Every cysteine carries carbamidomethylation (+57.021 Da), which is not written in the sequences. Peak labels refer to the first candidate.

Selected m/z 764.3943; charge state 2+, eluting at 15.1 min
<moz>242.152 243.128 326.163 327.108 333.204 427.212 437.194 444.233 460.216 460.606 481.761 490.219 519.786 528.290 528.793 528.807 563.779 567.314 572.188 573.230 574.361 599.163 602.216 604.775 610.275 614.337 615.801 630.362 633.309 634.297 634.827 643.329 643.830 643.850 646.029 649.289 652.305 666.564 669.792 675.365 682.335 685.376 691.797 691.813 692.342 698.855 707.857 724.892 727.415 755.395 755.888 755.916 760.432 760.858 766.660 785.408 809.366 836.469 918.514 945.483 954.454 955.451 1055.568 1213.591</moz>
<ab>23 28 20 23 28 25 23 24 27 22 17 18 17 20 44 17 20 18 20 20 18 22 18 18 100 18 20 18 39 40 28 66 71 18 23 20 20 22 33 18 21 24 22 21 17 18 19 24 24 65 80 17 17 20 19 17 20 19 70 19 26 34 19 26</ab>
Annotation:
ion	m/z
b2	243.13
b3-18	326.16
y3	333.20
y4-17	444.23
y10-17^2+	519.79
y10^2+	528.29
y5	574.36
b5	610.28
b12-17^2+	633.31
y12-17^2+	634.83
y12^2+	643.33
y12^2+ isotope	643.83
b6-18	649.29
b13-18^2+	682.34
y13-18^2+	698.86
y13^2+	707.86
prec-18^2+	755.40
prec-17^2+	755.89
y9	918.51
b9	954.45
y10	1055.57
Match: IETEHGTSVLQSVK (prob. 90%)
Molecular formula: C65H110N18O24; Calculated mass: 1526.7940 Da; Matched intensity: 46%; Backbone bonds with an ion: 6 of 13; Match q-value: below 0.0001; Stretches of unproven order: T3-E4, G6-V9, L10-Q11, S12-K14

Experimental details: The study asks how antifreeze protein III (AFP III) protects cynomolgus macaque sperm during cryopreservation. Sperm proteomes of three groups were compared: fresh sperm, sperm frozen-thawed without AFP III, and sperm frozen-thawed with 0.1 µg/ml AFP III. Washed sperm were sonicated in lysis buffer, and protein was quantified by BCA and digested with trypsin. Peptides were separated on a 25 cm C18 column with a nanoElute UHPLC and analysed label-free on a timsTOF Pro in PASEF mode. Experimental condition: organism: Macaca fascicularis; material: sperm. Cleaved with trypsin. Acquired on timsTOF Pro.